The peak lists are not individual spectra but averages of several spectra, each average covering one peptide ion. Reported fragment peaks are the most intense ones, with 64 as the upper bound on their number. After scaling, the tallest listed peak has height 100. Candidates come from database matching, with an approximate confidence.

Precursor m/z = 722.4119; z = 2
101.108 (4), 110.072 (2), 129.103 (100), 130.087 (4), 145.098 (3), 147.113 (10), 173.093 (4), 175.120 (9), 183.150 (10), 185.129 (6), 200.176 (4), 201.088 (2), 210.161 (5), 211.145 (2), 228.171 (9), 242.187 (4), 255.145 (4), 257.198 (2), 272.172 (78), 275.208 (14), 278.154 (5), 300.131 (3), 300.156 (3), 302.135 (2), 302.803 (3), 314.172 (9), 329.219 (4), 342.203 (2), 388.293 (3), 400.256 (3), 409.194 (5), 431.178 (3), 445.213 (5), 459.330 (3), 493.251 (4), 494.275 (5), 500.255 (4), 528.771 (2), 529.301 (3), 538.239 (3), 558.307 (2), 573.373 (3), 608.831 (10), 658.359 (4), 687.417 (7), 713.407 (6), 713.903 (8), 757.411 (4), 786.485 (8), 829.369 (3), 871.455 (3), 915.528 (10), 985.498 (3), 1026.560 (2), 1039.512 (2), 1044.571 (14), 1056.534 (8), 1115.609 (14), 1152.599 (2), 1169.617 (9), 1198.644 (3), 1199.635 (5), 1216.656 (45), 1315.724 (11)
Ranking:
1. KVTAEEVNNALKK (0.99)
Modified residues: none
Matched intensity: 71%
Bonds covered: 12 of 12
Fragment assignments: 147.113 = y1 | 275.208 = y2 | 388.293 = y3 | 459.330 = y4 | 573.373 = y5 | 687.417 = y6 | 786.485 = y7 | 915.528 = y8 | 1044.571 = y9 | 1115.609 = y10 | 558.307 = y10²⁺ | 1216.656 = y11 | 608.831 = y11²⁺ | 1315.724 = y12 | 228.171 = b2 | 329.219 = b3 | 400.256 = b4 | 529.301 = b5 | 757.411 = b7 | 871.455 = b8 | 985.498 = b9 | 493.251 = b9²⁺ | 1056.534 = b10 | 528.771 = b10²⁺ | 1169.617 = b11 | 129.103 = y1-H2O | 130.087 = y1-NH3 | 257.198 = y2-H2O | 1026.560 = y9-H2O | 1198.644 = y11-H2O | 1199.635 = y11-NH3 | 210.161 = b2-H2O | 211.145 = b2-NH3 | 1039.512 = b10-NH3 | 1152.599 = b11-NH3 | 101.108 = a1 | 200.176 = a2 | 713.407 = parent-H2O²⁺ | 713.903 = parent-NH3²⁺ | 145.098 = int. TA-CO | 173.093 = int. TA | 185.129 = int. AL | 201.088 = int. AE | 242.187 = int. LK | 300.131 = int. NNA | 302.135 = int. TAE | 431.178 = int. TAEE

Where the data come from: In terms of species, the sample is from Escherichia coli. Fragment ions were generated by HCD.